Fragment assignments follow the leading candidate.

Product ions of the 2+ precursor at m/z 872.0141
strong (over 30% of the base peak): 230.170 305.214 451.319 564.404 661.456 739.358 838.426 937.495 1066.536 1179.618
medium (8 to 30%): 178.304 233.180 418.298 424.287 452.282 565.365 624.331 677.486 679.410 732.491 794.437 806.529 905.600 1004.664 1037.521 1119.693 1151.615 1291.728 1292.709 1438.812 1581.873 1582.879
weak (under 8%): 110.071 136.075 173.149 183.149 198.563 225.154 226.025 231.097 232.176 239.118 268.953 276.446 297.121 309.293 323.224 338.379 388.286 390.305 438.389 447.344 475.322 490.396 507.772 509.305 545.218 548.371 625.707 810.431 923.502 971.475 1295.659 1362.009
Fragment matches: y1 +K[+304.2071] 451.319; y2 +I 564.404; y3 +I 677.486; y4 +E 806.529; y5 +V 905.600; y6 +V 1004.664; y7 +D 1119.693; b1 +[+304.2071]-F 452.282; b2 +G 509.305; b3 +D 624.331; b4 +D 739.358; b5 +V 838.426; b6 +V 937.495; b7 +E 1066.536; b8 +I 1179.618; b9 +I 1292.709; a1 424.287; a5 810.431; tag ion 305.214
Candidate peptides:
* [+304.2071]-FGDDVVEIIK[+304.2071] (confidence 0.99)
Calculated monoisotopic mass: 1742.0111 Da
Precursor error: +1.4 ppm
Matched intensity: 61%
Bond coverage: 9 of 9
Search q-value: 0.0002

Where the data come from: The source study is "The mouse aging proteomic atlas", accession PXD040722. The sample originates from Mus musculus. Conditions of this sample: strain: C57BL/6J; genotype: wild type; mixed in run: ages 6, 15, 24 and 30 months. Digestion was done with trypsin. Source instrument: Orbitrap Fusion Lumos.